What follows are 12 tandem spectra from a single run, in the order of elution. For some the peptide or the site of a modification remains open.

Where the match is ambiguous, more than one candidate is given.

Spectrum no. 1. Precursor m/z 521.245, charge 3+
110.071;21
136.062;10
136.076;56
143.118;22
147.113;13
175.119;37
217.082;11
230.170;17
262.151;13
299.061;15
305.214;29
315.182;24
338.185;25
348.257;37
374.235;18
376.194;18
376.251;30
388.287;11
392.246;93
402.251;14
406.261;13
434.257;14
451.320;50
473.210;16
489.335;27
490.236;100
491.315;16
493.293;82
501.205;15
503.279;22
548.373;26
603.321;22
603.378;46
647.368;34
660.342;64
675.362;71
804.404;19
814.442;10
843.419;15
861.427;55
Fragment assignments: y1 = 175.119, y2 = 262.151, y3 = 376.194, y4 = 490.236, y5 = 603.321, y6 = 660.342, b1 = 392.246, b2 = 491.315, y4-17 = 473.210, b4-98 = 675.362, b5-98 = 804.404, b6-98 = 861.427, cleaved tag = 305.214
Ranking:
- [TMTpro]-SVS[Phospho]N[Deamidated]EGLNNSR	high
Modifications: a TMTpro tag on the N-terminus, phosphorylation on S3 and deamidation on N4
Calculated mass: 1560.7106 Da
Share of listed intensity explained: 45%
Cleavages seen: 8 of 10
Precursor neutral mass: 1560.713 Da

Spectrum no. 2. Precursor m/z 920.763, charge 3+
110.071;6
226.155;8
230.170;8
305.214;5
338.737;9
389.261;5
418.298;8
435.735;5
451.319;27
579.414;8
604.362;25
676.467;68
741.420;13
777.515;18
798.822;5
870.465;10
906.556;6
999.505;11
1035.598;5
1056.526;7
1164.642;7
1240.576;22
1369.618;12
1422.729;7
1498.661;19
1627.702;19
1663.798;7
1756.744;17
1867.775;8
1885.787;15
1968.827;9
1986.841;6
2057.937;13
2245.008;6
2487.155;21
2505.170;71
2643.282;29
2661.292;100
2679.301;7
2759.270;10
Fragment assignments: y5 = 906.556, y6 = 1035.598, y7 = 1164.642, y9 = 1422.729, y11-17 = 1663.798, cleaved tag = 305.214
Ranking:
- [TMTpro]-EEEEEEEEEEEEK[TMTpro]EVAR selected as M+1	moderate
Precursor neutral mass: 2759.267 Da (M+1 peak)

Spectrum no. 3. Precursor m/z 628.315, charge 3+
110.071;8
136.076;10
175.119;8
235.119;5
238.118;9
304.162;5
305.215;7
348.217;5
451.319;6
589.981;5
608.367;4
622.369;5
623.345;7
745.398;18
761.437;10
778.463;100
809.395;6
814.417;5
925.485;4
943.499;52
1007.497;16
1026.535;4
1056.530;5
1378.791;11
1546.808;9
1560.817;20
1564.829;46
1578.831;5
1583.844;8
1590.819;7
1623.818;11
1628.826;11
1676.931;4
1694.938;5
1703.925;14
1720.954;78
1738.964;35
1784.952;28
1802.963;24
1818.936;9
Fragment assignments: -
Ranking: unidentified
Precursor neutral mass: 1881.923 Da

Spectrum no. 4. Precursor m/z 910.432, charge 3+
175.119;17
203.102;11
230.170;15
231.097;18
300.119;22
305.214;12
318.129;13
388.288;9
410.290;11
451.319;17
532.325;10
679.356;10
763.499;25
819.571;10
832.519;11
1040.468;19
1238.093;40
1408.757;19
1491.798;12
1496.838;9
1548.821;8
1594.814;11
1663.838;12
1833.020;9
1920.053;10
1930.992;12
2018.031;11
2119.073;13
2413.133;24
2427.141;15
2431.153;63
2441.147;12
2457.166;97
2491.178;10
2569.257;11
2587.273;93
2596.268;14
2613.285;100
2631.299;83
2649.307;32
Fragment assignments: y1 = 175.119, y9 = 1408.757, y10-18 = 1491.798, b17-98 = 2457.166, cleaved tag = 305.214
Ranking:
- [TMTpro]-ES[Phospho]SESTNTTIEDEDTK[TMTpro]VR	very low
- [TMTpro]-ESS[Phospho]ESTNTTIEDEDTK[TMTpro]VR	very low
- [TMTpro]-ESSES[Phospho]TNTTIEDEDTK[TMTpro]VR	very low
Precursor neutral mass: 2728.274 Da

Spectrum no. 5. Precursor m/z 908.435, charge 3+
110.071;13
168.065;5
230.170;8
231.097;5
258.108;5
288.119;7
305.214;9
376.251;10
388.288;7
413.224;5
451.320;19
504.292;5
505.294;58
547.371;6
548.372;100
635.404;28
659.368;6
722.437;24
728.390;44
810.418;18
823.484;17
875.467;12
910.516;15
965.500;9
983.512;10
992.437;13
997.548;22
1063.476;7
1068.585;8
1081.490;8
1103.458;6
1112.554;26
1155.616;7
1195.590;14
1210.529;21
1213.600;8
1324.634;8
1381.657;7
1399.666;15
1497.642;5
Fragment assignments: y1 = 451.320, y2 = 548.372, y3 = 635.404, y4 = 722.437, y5 = 823.484, y6 = 910.516, y7 = 997.548, y8 = 1068.585, y9 = 1155.616, b1 = 376.251, b2 = 505.294, b4 = 659.368, b8 = 1081.490, b9 = 1210.529, b12 = 1497.642, b5-98 = 728.390, b7-18 = 992.437, b8-98 = 983.512, b8-18 = 1063.476, b9-98 = 1112.554, b10-98 = 1213.600, b12-98 = 1399.666, int(ET) = 231.097, int(EGA) = 258.108, int(SAE) = 288.119, cleaved tag = 305.214
Ranking:
- [TMTpro]-AEPGS[Phospho]PSAETEGASASSTSSPK[TMTpro]	very high
Modifications: a TMTpro tag on the N-terminus, phosphorylation on S5 and a TMTpro tag on K22
Calculated mass: 2722.2832 Da
Share of listed intensity explained: 80%
Cleavages seen: 15 of 21
Precursor neutral mass: 2722.283 Da

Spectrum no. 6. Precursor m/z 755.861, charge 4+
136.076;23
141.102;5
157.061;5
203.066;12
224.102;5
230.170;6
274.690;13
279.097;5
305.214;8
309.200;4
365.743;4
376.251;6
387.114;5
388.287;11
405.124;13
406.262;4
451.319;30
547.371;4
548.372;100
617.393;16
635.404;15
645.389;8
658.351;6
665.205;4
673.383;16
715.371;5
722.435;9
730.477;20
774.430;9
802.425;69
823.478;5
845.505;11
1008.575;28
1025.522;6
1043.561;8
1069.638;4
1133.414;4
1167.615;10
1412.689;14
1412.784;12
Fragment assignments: y1 = 451.319, y2 = 548.372, y2^2+ = 274.690, y3 = 635.404, y4 = 722.435, y5 = 823.478, b1 = 376.251, b4 = 673.383, b5 = 802.425, y3-18 = 617.393, y3-18^2+ = 309.200, b8-98 = 1025.522, a4 = 645.389, a5 = 774.430, cleaved tag = 305.214
Ranking:
- [TMTpro]-AEPAEPGS[Phospho]PSAETEGASASSTSSPK[TMTpro]	low
- [TMTpro]-AEPAEPGSPSAETEGASAS[Phospho]STSSPK[TMTpro]	very low
- [TMTpro]-AEPAEPGSPSAETEGASASS[Phospho]TSSPK[TMTpro]	very low
- [TMTpro]-AEPAEPGSPSAETEGAS[Phospho]ASSTSSPK[TMTpro]	very low
Precursor neutral mass: 3019.415 Da

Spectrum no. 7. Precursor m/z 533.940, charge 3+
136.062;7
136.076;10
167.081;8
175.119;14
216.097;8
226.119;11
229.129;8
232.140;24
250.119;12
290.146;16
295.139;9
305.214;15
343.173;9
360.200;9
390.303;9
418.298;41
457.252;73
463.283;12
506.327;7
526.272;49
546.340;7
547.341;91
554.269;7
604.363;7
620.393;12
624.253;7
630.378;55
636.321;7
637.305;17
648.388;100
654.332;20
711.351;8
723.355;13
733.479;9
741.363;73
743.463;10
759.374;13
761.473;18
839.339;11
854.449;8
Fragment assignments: y1 = 175.119, y2 = 232.140, y3 = 360.200, y4 = 457.252, y4^2+ = 229.129, y5 = 624.253, y7 = 839.339, b1 = 418.298, b2 = 547.341, b3 = 648.388, b4 = 761.473, y3-17 = 343.173, y5-98 = 526.272, y6-98 = 654.332, y7-98 = 741.363, y8-98 = 854.449, b3-18 = 630.378, b4-18 = 743.463, a1 = 390.303, a3 = 620.393, a4 = 733.479, int(SQ) = 216.097, int(PQ) = 226.119, cleaved tag = 305.214
Ranking:
- [TMTpro]-LETLSQS[Phospho]PQGR	very high
Modifications: a TMTpro tag on the N-terminus and phosphorylation on S7
Calculated mass: 1598.7990 Da
Share of listed intensity explained: 81%
Cleavages seen: 9 of 10
Precursor neutral mass: 1598.798 Da

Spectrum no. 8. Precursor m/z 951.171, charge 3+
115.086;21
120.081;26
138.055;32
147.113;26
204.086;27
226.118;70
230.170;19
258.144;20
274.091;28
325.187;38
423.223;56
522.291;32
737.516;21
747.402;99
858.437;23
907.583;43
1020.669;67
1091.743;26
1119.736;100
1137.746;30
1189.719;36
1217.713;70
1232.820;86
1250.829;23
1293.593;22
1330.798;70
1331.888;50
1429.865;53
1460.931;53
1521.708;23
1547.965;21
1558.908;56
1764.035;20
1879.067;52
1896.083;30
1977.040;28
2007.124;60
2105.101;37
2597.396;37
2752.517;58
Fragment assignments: b5 = 858.437, y15-17 = 2105.101
Ranking:
- [TMTpro]-AEHSEK[TMTpro]LGERDDTIPPEYR selected as M+1	low
- [TMTpro]-RPSAAERTPSPIATAMATTVTC[Carbamidomethyl]TR selected as M+1	very low
Precursor neutral mass: 2850.491 Da (M+1 peak)

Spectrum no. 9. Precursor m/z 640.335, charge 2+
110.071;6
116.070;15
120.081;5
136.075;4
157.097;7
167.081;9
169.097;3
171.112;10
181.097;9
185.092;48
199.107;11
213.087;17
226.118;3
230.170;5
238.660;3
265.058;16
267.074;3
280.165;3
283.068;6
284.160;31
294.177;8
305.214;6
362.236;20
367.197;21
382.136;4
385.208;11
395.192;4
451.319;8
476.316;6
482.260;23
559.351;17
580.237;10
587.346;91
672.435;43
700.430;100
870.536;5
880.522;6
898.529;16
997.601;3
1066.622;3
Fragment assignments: y1 = 116.070, y2 = 283.068, y3 = 382.136, y5 = 580.237, b1 = 362.236, b3 = 587.346, b4 = 700.430, b6 = 898.529, b7 = 997.601, y2-98 = 185.092, y2-18 = 265.058, y3-98 = 284.160, y4-98 = 385.208, y5-98 = 482.260, b6-18 = 880.522, b8-98 = 1066.622, a3 = 559.351, a4 = 672.435, a6 = 870.536, int(PT-28) = 171.112, int(PT-18) = 181.097, int(PT) = 199.107, int(PQ) = 226.118, int(VS[Phospho]) = 267.074, cleaved tag = 305.214
Ranking:
- [TMTpro]-GPQLPTVS[Phospho]P	very high
Modifications: a TMTpro tag on the N-terminus and phosphorylation on S8
Calculated mass: 1278.6546 Da
Share of listed intensity explained: 82%
Cleavages seen: 6 of 8
Precursor neutral mass: 1278.655 Da

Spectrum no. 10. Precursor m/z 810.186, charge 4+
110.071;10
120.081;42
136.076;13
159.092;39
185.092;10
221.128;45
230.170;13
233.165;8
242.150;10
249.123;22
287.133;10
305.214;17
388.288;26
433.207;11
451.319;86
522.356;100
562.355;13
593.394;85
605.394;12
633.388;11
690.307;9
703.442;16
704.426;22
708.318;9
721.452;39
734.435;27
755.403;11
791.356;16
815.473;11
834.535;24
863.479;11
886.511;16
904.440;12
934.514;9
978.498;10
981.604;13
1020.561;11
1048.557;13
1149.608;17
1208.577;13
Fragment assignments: y1 = 451.319, y2 = 522.356, y3 = 593.394, y4 = 721.452, y5 = 834.535, y6 = 981.604, b2 = 249.123, b6 = 708.318, b11 = 1208.577, y4-18 = 703.442, y4-17 = 704.426, b4-18 = 433.207, b6-18 = 690.307, b7-18 = 791.356, b8-18 = 904.440, a2 = 221.128, int(LQ) = 242.150, int(TNA) = 287.133, int(K[TMTpro]E) = 562.355, int(TAK[TMTpro]) = 605.394, int(AK[TMTpro]E) = 633.388, int(ETAK[TMTpro]) = 734.435, immonium F = 120.081, immonium W = 159.092, cleaved tag = 305.214
Ranking:
- TFTTQETITNAETAK[TMTpro]EWFLQAAK[TMTpro]	high
Modifications: a TMTpro tag on K15 and a TMTpro tag on K23
Calculated mass: 3236.7214 Da
Share of listed intensity explained: 79%
Cleavages seen: 9 of 22
Precursor neutral mass: 3236.715 Da

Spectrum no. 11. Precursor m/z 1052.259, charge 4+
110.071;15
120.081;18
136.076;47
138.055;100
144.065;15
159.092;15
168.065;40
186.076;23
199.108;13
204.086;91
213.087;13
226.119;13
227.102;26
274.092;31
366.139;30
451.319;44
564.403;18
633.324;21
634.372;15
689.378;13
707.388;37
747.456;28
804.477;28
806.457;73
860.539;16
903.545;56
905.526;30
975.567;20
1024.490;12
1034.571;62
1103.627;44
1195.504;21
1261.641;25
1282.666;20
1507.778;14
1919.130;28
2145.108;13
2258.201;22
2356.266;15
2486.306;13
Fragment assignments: b4 = 707.388, b5 = 806.457, b6 = 905.526, b7 = 1034.571, b17 = 2145.108, b18 = 2258.201, b20 = 2486.306, b4-18 = 689.378, immonium H = 110.071, immonium Y = 136.076
Ranking:
- [TMTpro]-VSDTVVEPYNATLSVHQLVENTDETYC[Carbamidomethyl]IDNEALY	low
Precursor neutral mass: 4205.007 Da

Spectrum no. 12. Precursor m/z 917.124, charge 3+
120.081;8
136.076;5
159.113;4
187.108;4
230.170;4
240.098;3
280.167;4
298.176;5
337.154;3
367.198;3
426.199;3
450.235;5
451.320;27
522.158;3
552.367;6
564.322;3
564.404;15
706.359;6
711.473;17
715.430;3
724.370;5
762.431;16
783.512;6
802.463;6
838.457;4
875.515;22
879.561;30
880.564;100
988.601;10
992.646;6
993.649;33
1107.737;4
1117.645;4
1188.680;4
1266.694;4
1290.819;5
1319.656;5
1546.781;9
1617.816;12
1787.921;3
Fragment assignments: b9 = 1319.656, b11 = 1546.781, b12 = 1617.816, b14 = 1787.921, immonium F = 120.081, immonium Y = 136.076
Ranking:
- [TMTpro]-QTFIGHESDINAVAFFPNGYAF	low
Precursor neutral mass: 2748.350 Da

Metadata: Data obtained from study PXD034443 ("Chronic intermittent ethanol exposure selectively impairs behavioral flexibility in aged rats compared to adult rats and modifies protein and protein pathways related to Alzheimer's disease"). The sample under study is from Rattus norvegicus. Sample details: material: hippocampus; time: young adult (8 weeks old at start); extract: phosphopeptide enrichment; tmt mix: ethanol gavage and water gavage rats; fraction: 3. The protease here was trypsin. What were the spectra measured on? Q Exactive HF.